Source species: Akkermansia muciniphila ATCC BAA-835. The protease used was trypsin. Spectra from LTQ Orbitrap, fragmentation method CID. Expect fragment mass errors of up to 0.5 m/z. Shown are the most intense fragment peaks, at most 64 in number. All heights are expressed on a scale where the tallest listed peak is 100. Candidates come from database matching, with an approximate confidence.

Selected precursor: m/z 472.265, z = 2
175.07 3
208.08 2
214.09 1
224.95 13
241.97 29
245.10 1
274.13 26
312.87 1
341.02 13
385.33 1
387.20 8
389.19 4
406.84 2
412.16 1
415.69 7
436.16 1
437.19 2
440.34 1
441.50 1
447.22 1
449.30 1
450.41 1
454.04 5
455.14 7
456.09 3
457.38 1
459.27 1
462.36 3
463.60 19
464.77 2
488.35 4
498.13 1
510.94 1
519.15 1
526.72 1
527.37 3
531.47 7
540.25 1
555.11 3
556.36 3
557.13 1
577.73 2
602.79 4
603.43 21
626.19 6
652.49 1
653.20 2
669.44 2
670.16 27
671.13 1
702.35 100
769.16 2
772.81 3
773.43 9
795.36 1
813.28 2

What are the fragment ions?
175.07: y1, 224.95: b2-NH3, 241.97: b2, 274.13: y2, 341.02: b3, 389.19: y3, 415.69: y7^2+, 488.35: y4, 555.11: b5, 603.43: y5, 653.20: b6-NH3, 670.16: b6, 671.13: b6 M+1, 702.35: y6

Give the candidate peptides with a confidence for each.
{"LQVDVDVR": 0.99}

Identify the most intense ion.
The ion y6 accounts for m/z 702.35: the last 6 residues (VDVDVR), charge 1+.